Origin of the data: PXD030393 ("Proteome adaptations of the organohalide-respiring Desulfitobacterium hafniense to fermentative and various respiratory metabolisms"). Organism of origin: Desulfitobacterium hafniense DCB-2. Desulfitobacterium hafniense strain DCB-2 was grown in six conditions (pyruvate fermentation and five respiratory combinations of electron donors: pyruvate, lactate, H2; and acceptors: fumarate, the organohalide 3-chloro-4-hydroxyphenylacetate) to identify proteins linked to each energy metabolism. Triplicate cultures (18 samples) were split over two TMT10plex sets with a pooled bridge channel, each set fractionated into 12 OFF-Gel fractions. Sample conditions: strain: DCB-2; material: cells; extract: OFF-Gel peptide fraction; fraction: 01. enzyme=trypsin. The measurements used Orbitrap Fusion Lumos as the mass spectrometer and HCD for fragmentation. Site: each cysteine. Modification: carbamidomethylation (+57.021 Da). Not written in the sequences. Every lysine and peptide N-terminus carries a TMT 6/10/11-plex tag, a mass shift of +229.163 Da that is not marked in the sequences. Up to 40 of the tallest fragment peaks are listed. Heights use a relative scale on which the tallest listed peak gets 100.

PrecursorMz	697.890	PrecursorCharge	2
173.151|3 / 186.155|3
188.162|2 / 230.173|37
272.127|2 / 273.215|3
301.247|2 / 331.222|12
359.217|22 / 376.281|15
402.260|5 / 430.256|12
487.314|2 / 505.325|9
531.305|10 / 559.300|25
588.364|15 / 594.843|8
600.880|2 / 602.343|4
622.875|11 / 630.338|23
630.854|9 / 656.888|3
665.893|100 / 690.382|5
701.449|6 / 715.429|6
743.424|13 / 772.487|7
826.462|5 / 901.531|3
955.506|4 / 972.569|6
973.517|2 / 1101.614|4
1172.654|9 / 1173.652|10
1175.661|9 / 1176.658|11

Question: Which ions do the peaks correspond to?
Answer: 376.28 y1 +K; 505.33 y2 +E; 359.22 b1 +E; 430.26 b2 +A; 559.30 b3 +E; 630.34 b4 +A; 743.42 b5 +L; 487.31 y2-H2O; 588.36 y3-CH4SO; 701.45 y4-CH4SO; 772.49 y5-CH4SO; 901.53 y6-CH4SO; 972.57 y7-CH4SO; 826.46 b6-CH4SO; 955.51 b7-CH4SO; 331.22 a1; 402.26 a2; 531.31 a3; 602.34 a4; 715.43 a5; 665.89 parent-CH4SO²⁺; 272.13 internal AEA; 230.17 whole tag

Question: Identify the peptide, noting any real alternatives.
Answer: EAEALM(+15.99)EK 0.99

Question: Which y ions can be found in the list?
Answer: y1 and y2.